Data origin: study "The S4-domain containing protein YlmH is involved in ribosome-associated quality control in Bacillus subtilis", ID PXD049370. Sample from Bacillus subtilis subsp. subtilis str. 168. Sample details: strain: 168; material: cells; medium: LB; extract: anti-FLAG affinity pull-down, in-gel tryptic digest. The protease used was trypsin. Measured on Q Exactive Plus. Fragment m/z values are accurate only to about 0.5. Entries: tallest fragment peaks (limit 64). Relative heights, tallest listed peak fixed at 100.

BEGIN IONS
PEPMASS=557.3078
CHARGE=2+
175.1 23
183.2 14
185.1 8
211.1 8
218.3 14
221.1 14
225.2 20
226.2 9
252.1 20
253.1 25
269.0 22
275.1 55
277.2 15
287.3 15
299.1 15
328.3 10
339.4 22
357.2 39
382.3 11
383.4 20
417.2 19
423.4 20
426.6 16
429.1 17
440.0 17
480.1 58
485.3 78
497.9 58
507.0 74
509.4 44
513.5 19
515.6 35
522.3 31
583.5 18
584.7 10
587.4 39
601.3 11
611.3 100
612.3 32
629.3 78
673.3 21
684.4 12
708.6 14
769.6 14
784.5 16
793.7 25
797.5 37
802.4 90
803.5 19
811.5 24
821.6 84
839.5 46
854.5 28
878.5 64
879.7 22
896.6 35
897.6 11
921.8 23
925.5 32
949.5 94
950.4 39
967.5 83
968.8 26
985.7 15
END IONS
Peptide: [+42.0106]-LREGMPIGAK [90%]
Calculated monoisotopic mass: 1112.6012 Da
Share of listed intensity explained: 42%
Bonds covered: 7 of 9
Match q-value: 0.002
Organism: Bacillus subtilis
Precursor neutral mass: 1112.601 Da
Stretches of unproven order: G4-M5, P6-I7
Matched peaks: 218.3 (y2), 275.1 (y3), 480.1 (y9²⁺), 485.3 (y5), 611.3 (b5-H2O), 612.3 (b5-H2O M+1), 629.3 (b5), 673.3 (y7), 802.4 (y8), 803.5 (y8 M+1), 839.5 (b7), 896.6 (b8), 897.6 (b8 M+1), 949.5 (b9-H2O), 950.4 (b9-H2O M+1), 967.5 (b9)